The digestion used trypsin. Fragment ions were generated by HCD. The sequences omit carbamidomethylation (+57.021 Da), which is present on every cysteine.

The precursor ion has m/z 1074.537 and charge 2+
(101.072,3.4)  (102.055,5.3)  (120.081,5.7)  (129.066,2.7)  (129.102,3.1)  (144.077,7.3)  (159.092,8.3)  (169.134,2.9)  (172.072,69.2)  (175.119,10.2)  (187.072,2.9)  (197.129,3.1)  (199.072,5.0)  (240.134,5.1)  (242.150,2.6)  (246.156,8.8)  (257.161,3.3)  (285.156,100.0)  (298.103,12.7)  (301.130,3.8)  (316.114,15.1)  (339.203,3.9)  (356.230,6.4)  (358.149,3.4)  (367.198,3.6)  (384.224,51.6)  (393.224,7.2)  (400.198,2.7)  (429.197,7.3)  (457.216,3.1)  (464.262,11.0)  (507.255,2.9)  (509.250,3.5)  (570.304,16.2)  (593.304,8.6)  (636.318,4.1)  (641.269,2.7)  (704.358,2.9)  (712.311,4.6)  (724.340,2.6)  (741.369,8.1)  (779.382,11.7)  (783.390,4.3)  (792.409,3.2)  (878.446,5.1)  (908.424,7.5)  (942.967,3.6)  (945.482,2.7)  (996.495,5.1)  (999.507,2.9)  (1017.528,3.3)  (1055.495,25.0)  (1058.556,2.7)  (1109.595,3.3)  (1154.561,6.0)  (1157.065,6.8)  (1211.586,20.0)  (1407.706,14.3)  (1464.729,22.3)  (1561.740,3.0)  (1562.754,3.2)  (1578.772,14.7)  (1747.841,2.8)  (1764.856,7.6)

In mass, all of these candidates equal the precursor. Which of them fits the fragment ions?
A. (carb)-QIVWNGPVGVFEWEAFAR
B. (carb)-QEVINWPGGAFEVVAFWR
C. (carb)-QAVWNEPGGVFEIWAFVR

(carb)-QIVWNGPVGVFEWEAFAR, listed as A.

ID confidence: almost certain
Ions assigned: imm Q (101.072), imm E (102.055), imm F (120.081), a1 (144.077), imm W (159.092), internal PV-28 (169.134), b1 (172.072), y1 (175.119), internal PV (197.129), y2 (246.156), a2 (257.161), b2 (285.156), internal WN (301.130), a3 (356.230), internal WNG (358.149), b3-17 (367.198), b3 (384.224), y3 (393.224), internal VWN (400.198), internal VWNG (457.216), y4 (464.262), b4 (570.304), y5 (593.304), y12^2 (704.358), b6-17 (724.340), b6 (741.369), y6 (779.382), y7 (908.424), y8 (1055.495), y9 (1154.561), y10 (1211.586), y12 (1407.706), y13 (1464.729), y14-17 (1561.740), y14-17 M+1 (1562.754), y14 (1578.772), y15 (1764.856)